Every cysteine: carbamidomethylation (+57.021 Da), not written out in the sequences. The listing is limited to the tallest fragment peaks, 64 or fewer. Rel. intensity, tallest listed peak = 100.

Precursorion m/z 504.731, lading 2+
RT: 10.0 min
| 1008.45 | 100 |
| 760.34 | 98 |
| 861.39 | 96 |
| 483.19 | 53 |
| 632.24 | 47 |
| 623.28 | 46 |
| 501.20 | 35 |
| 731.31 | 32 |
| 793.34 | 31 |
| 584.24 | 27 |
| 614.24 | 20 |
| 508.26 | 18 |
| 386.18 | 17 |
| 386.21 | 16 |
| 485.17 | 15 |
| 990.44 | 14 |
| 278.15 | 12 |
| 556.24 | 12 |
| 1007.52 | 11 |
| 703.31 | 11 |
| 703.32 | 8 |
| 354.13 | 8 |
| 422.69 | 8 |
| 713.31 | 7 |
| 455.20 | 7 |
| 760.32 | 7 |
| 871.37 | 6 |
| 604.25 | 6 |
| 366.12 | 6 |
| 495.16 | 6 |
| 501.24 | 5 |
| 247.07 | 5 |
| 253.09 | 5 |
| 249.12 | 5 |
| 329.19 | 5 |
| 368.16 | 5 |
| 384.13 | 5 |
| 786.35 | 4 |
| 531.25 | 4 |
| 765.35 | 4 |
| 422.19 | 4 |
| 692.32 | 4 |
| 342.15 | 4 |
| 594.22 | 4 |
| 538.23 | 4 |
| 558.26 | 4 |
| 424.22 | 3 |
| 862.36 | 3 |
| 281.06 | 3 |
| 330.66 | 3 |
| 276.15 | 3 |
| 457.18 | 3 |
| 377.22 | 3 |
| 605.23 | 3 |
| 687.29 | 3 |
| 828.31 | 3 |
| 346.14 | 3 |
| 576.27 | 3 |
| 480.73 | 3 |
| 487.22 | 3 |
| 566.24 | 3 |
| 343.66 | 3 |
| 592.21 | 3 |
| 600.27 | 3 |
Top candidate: FTHDMVMK
P(correct): 99%
Other possibilities: n/a
PTMs: none
Chemical formula: C44H69N11O12S2
Calculated monoisotopic mass: 1007.4569 Da
Explained intensity: 71%
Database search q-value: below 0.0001
Order taken from the database: none
What each peak is: DM internal 247.07; b2 249.12; y2 278.15; DMV internal 346.14; b3-H2O 368.16; y3 377.22; HDM internal 384.13; b3 386.18; y7-H2O++ 422.19; b4-H2O 483.19; THDM internal 485.17; b4 501.20; y4 508.26; a5 604.25; b5-H2O 614.24; y5 623.28; b5 632.24; a6 703.32; b6-H2O 713.31; b6 731.31; y6 760.34; y7 861.39; b7 862.36; precursor 1008.45

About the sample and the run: Cleaved with trypsin.